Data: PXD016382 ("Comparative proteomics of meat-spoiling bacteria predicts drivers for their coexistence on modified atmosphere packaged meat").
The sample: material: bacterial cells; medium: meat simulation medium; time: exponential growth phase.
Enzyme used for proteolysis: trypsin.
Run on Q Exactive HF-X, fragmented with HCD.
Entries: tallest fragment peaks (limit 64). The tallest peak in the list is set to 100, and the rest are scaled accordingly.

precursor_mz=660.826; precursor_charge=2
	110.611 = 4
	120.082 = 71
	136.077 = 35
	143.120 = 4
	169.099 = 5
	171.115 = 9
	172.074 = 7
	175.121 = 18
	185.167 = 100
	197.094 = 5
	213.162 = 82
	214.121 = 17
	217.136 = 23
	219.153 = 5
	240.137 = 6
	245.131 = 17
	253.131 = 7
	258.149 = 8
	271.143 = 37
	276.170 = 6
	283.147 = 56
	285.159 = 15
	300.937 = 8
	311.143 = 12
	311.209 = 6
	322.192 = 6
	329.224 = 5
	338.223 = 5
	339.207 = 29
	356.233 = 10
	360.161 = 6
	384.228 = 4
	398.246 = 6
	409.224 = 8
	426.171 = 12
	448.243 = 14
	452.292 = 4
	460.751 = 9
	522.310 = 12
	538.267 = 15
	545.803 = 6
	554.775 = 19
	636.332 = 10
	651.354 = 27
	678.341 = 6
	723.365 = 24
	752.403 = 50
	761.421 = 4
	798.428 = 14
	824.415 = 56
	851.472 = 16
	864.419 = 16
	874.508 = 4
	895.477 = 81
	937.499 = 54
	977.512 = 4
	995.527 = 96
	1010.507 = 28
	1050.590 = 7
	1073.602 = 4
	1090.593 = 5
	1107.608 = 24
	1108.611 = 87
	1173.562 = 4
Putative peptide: FYDPFIEAYR
Est. probability: 99%
Alternatives: n/a
Chemical formula: C65H85N13O17; Monoisotopic mass: 1319.6186 Da; Explained intensity: 29%; Backbone bonds with an ion: 8 of 9; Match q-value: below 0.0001; Measured neutral mass: 1319.637 Da; Order not fixed by the main ion series: A8-Y9
Fragment annotation:
- y1, 175.121
- y3, 409.224
- y4, 538.267
- y5, 651.354
- y6, 798.428
- y7, 895.477
- y7^2, 448.243
- y8, 1010.507
- y9, 1173.562
- b2, 311.143
- b3, 426.171
- a2, 283.147
- internal DPF, 360.161
- F immonium, 120.082
- Y immonium, 136.077
Likely co-fragmented peptide: LVIGSVTEFVTR (2+), giving b2 213.162, y2 276.170, y4 522.310, y6 752.403, y7 851.472, y9 995.527, y10 1108.611